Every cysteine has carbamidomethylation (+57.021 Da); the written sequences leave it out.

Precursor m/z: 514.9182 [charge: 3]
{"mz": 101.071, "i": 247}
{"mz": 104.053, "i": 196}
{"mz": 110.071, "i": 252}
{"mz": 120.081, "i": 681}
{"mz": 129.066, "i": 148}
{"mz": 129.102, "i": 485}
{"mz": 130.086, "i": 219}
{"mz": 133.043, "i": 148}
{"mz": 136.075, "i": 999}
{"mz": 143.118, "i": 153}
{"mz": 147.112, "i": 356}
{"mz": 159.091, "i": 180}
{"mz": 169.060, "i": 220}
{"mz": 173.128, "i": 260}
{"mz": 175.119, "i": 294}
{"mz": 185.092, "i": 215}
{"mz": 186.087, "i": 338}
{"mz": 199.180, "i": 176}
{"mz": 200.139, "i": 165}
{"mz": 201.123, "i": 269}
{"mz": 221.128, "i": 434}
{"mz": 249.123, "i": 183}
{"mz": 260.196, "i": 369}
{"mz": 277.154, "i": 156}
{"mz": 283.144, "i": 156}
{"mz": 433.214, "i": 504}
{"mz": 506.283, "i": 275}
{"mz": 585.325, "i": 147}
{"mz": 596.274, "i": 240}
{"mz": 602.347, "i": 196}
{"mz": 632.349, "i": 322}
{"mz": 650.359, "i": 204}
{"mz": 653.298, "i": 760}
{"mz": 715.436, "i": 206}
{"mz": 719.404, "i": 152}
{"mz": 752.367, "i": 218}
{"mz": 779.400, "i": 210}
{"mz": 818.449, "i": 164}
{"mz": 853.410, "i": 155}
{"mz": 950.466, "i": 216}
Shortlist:
  GQYLMPSIGYGSNR, 99%
Modifications: none
Elemental formula: C67H103N19O21S
Share of listed intensity explained: 37%
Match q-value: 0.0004
Protein: 60S ribosomal protein L32 (LOC116296352, A0A6P8HXZ4)
Residues: 49-62
Precursor neutral mass: 1541.733 Da
Order not shown by the fragments: G1-Q2, Y3-M5, S7-I8, G11-N13
Peak identities:
101.071  Q immonium
104.053  M immonium
136.075  Y immonium
169.060  b2-NH3
175.119  y1
186.087  b2
433.214  y4
596.274  y5
653.298  y6
853.410  y8
950.466  y9

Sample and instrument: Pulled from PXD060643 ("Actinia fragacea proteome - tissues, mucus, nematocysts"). The sample was sourced from Actinia fragacea. The sample: material: nematocysts; extract: SDT buffer protein extract, trypsin digest. Enzymatic digestion was performed using trypsin. Instrument: Q Exactive HF.